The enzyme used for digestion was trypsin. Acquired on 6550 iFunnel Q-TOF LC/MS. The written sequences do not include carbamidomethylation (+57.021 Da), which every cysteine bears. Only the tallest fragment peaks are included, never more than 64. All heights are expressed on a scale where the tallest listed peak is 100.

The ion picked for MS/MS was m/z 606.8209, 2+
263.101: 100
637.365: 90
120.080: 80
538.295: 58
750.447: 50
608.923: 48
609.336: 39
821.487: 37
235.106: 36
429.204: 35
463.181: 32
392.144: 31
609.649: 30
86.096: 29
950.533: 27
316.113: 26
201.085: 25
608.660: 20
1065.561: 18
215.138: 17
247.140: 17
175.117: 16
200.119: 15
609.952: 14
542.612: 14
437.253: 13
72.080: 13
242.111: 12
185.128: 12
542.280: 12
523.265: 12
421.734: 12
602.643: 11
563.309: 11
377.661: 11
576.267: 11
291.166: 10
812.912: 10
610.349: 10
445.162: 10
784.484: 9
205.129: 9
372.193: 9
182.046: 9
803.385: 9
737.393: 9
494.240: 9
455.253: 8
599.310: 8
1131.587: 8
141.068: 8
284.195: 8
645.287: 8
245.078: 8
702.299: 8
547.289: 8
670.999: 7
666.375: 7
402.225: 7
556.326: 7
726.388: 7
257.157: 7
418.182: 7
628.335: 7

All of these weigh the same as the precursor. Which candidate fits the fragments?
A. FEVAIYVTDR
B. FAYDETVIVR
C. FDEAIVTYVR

Answer: C (FDEAIVTYVR).

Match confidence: 90%
Ions assigned:
- 263.101: b2
- 637.365: y5
- 120.080: imm. F
- 538.295: y4
- 750.447: y6
- 821.487: y7
- 235.106: a2
- 463.181: b4
- 392.144: b3
- 86.096: imm. L/I
- 950.533: y8
- 316.113: int DEA
- 201.085: int EA
- 1065.561: y9
- 175.117: y1
- 437.253: y3
- 72.080: imm. V
- 185.128: int AI
- 576.267: b5
- 284.195: int AIV
- 245.078: int DE
- 257.157: y2-NH3